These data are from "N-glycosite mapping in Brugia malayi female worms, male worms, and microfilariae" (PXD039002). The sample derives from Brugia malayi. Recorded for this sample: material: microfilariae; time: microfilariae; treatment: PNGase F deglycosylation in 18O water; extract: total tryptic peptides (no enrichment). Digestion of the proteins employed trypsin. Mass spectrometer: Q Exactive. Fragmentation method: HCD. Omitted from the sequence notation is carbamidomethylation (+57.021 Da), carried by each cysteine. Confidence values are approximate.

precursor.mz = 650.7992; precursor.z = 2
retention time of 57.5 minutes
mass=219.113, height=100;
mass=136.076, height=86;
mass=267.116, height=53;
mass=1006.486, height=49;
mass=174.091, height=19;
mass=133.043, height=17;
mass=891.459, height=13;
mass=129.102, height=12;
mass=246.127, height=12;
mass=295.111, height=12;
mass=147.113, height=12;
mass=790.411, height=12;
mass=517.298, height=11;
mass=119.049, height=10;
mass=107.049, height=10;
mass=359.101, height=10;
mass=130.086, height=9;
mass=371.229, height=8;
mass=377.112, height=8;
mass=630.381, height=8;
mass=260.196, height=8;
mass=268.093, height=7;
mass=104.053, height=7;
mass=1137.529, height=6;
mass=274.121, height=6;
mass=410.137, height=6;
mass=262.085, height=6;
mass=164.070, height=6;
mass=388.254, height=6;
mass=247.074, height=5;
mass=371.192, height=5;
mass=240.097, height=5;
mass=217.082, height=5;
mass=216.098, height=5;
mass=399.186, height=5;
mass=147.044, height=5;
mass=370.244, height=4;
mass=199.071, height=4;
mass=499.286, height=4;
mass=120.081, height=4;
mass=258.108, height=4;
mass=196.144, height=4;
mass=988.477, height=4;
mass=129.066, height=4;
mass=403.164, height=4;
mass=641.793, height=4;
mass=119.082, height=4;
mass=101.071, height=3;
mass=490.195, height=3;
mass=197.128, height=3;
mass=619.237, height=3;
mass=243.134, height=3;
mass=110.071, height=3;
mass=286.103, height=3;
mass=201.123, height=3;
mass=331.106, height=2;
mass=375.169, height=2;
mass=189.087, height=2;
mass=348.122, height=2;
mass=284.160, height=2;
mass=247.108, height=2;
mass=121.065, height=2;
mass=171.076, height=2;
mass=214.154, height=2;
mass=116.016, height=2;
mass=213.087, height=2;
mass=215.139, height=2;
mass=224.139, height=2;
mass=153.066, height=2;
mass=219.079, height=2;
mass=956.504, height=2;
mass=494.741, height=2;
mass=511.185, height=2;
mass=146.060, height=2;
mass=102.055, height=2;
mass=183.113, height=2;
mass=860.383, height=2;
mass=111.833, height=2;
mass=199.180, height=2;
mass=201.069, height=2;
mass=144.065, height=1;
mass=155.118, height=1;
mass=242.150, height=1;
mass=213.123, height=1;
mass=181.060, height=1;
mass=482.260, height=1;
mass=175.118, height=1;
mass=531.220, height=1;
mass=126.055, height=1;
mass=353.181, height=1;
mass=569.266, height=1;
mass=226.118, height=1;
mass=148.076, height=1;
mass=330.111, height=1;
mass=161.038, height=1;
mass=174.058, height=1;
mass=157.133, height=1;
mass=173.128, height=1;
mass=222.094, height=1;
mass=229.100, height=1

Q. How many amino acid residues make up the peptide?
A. Peptide length = 10 residues.

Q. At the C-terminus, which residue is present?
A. Lysine, i.e. K.

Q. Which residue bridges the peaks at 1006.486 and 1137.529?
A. Delta = 131.043; match: methionine (M) (residue mass 131.040).

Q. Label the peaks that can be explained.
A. 147.113 = y1 +K; 260.196 = y2 +L; 388.254 = y3 +Q; 517.298 = y4 +E; 630.381 = y5 +I; 790.411 = y6 +C; 891.459 = y7 +T; 1006.486 = y8 +D; 1137.529 = y9 +M; 569.266 = y9++; 295.111 = b2 +YM; 410.137 = b3 +D; 511.185 = b4 +T; 129.102 = y1-H2O; 130.086 = y1-NH3; 370.244 = y3-H2O; 371.229 = y3-NH3; 499.286 = y4-H2O; 988.477 = y8-H2O; 494.741 = y8-H2O++; 267.116 = a2; 641.793 = p-H2O++; 189.087 = internal DT-CO; 199.071 = internal DT-H2O; 214.154 = internal QL-CO; 215.139 = internal IE-CO; 217.082 = internal DT; 219.079 = internal MD-CO; 240.097 = internal EQ-H2O; 242.150 = internal QL; 243.134 = internal IE; 246.127 = internal CI-CO; 247.074 = internal MD; 258.108 = internal EQ; 262.085 = internal TC; 274.121 = internal CI; 330.111 = internal MDT-H2O; 348.122 = internal MDT; 353.181 = internal IEQ-H2O; 359.101 = internal DTC-H2O; 371.192 = internal IEQ; 375.169 = internal TCI; 377.112 = internal DTC; 403.164 = internal CIE; 490.195 = internal DTCI; 531.220 = internal CIEQ; 101.071 = imm. Q; 102.055 = imm. E; 104.053 = imm. M; 133.043 = imm. C(cam); 136.076 = imm. Y

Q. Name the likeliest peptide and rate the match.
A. YMDTCIEQLK
Assignment confidence: 99%
Close rivals: none

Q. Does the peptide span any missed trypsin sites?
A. Missed cleavages: none.